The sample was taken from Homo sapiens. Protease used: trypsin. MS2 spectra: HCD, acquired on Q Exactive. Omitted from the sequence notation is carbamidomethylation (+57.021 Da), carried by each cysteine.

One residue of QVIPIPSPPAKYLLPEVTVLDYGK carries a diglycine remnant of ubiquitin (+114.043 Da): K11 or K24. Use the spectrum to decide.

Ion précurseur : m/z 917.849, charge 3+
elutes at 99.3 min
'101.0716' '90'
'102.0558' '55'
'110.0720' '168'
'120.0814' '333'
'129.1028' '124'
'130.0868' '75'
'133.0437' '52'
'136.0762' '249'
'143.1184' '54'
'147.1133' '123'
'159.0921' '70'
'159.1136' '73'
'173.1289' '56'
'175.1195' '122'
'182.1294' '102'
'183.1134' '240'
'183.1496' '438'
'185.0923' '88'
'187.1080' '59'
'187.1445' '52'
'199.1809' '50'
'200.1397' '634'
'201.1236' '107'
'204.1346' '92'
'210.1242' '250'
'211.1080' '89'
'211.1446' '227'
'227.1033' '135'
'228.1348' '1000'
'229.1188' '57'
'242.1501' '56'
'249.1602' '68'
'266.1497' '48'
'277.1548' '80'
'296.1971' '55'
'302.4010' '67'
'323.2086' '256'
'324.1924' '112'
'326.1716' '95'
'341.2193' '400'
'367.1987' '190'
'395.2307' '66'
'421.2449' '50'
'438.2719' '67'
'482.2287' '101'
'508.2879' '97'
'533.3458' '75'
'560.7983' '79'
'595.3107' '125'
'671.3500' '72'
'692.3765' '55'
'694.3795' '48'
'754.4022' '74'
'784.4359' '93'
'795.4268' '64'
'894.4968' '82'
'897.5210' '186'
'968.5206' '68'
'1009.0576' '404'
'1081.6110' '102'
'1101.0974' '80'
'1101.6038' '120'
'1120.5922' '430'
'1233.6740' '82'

K11 bears the modification, and the peptide is QVIPIPSPPAK[GG]YLLPEVTVLDYGK. Modification at K11 explains y3 at 367.1987, y5 at 595.3107 and y10 at 1120.5922; modification at K24 does not.

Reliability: 99%
Labelled peaks:
- y1, 147.11
- y2, 204.13
- y3, 367.20
- y4, 482.23
- y5, 595.31
- y6, 694.38
- y7, 795.43
- y8, 894.50
- y10, 1120.59
- y10(2+), 560.80
- y11, 1233.67
- y17(2+), 1009.06
- y19(2+), 1101.10
- b2, 228.13
- b3, 341.22
- b4, 438.27
- y1-18, 129.10
- y1-17, 130.09
- y2-17, 187.11
- b2-18, 210.12
- b2-17, 211.11
- b3-18, 323.21
- b3-17, 324.19
- b4-17, 421.24
- b5-18, 533.35
- a1, 101.07
- a2, 200.14
- internal VT-28, 173.13
- internal VT-18, 183.11
- internal IP-28, 183.15
- internal PS, 185.09
- internal VT, 201.12
- internal IP, 211.14
- internal PE, 227.10
- internal EV, 229.12
- internal YL-28, 249.16
- internal PPA, 266.15
- internal YL, 277.15
- internal PEV, 326.17
- internal PIPS, 395.23
- internal PPAK[GG], 508.29
- internal PPAK[GG]Y, 671.35
- internal PSPPAK[GG], 692.38
- internal PPAK[GG]YL, 784.44
- immonium E, 102.06
- immonium Y, 136.08
- y19(2+) isotope, 1101.60